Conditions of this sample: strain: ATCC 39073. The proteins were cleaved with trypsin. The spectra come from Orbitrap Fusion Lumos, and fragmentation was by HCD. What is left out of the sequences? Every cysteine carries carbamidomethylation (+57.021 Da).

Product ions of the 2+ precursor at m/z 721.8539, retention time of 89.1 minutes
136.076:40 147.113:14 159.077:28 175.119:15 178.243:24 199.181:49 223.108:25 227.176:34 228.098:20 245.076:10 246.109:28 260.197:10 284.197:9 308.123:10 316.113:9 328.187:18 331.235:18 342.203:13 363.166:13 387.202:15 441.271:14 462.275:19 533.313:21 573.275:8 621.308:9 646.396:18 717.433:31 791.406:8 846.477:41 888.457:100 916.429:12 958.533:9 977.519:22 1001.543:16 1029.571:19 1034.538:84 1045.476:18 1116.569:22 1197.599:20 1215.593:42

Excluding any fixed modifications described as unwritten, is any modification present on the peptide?
The answer is no.

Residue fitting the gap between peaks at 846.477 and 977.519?
The gap is 131.042, which matches methionine (M), residue mass 131.040.

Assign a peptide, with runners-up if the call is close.
TGSYGMEALAMAIK, firm

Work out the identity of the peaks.
| m/z | ion |
|---|---|
| 136.08 | Y immonium |
| 147.11 | y_1 |
| 159.08 | b_2 |
| 228.10 | b_3-H2O |
| 246.11 | b_3 |
| 260.20 | y_2 |
| 308.12 | GSY internal |
| 331.24 | y_3 |
| 462.28 | y_4 |
| 533.31 | y_5 |
| 646.40 | y_6 |
| 717.43 | y_7 |
| 846.48 | y_8 |
| 977.52 | y_9 |
| 1034.54 | y_10 |
| 1197.60 | y_11 |
Probable second peptide in the scan: LLVDLPAVAYPDR [z=2] - y_1 175.12, b_2 227.18, y_3 387.20, b_4 441.27, y_7 791.41, y_8 888.46, y_9 1001.54, y_10 1116.57